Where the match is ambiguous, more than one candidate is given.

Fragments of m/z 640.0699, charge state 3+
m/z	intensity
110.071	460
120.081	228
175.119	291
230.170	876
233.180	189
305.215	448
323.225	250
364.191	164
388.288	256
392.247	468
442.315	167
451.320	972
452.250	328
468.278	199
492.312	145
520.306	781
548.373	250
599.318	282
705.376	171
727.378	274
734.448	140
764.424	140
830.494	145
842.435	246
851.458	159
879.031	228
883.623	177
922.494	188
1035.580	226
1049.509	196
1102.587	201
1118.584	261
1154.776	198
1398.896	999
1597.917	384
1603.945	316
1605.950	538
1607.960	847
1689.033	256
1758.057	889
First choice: (tmtpro)-SQPFSALK(tmtpro)K(tmtpro)
Confidence in the match: very strong
Modifications: a TMTpro tag on the N-terminus, a TMTpro tag on K8 and a TMTpro tag on K9
Calculated mass: 1917.1869 Da
Precursor error: +0.5 ppm
Share of listed intensity explained: 39%
Bonds covered: 7 of 8
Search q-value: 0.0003
Assignments: 120.081 [immonium F], 305.215 [cleaved tag], 392.247 [b1+], 442.315 [y2++], 451.320 [y1+], 492.312 [a2+], 520.306 [b2+], 734.448 [b8++], 764.424 [b4+], 851.458 [b5+], 883.623 [y2+], 922.494 [b6+], 1035.580 [b7+], 1154.776 [y5+], 1398.896 [y7+]

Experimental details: Sample: Mus musculus. Sample details: strain: C57BL/6J; genotype: wild type; mixed in run: ages 6, 15, 24 and 30 months. Protease used: trypsin. Tandem mass spectra were obtained on Orbitrap Fusion Lumos.